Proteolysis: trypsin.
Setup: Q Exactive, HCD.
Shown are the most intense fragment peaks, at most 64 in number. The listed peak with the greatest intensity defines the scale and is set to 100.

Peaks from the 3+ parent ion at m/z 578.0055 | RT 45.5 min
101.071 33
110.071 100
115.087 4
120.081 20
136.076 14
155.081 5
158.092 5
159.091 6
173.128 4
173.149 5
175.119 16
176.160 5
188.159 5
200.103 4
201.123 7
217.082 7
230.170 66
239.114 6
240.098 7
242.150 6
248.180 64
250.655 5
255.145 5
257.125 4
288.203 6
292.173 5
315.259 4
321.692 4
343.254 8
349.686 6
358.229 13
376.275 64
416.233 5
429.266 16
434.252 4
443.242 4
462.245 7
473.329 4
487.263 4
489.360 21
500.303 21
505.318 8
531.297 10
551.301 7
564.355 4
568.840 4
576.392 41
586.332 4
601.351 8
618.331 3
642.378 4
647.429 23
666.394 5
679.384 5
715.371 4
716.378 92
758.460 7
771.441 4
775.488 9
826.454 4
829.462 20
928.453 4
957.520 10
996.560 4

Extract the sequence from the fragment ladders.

Precursor m/z 578.0055, charge 3+, neutral mass 1730.995 Da.

Take water plus a proton (19.018) as the start and read the y series from the C-terminus:
y1 376.275: +357.257 = K(+229.16)
y2 489.360: +113.085 = L/I
y3 576.392: +87.032 = S
y4 647.429: +71.037 = A
y5 775.488: +128.059 = Q
Gap from the last y ion to MH+: 956.51 = a gap (residues unknown)

The b series is read from the N-terminus and starts from a proton (1.007):
b1 358.229: +357.222 = Q with the terminal +229.16
b2 429.266: +71.037 = A
b3 500.303: +71.037 = A
b4 601.351: +101.048 = T
b5 716.378: +115.027 = D
b6 829.462: +113.084 = L/I
b7 957.520: +128.058 = Q

Spectrum assigned to [TMT6plex]-QAATDLQQASLK[TMT6plex] (calc. 1730.993 Da). Telling L from I takes more than these masses.

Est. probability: 99%
Peak assignments: 716.38 [b_5], 230.17 [whole tag], 376.28 [y_1], 576.39 [y_3], 101.07 [immonium Q], 647.43 [y_4], 489.36 [y_2], 500.30 [b_3], 829.46 [b_6], 429.27 [b_2], 358.23 [b_1], 957.52 [b_7], 775.49 [y_5], 601.35 [b_4], 758.46 [y_5-NH3], 679.38 [y_11-NH3++]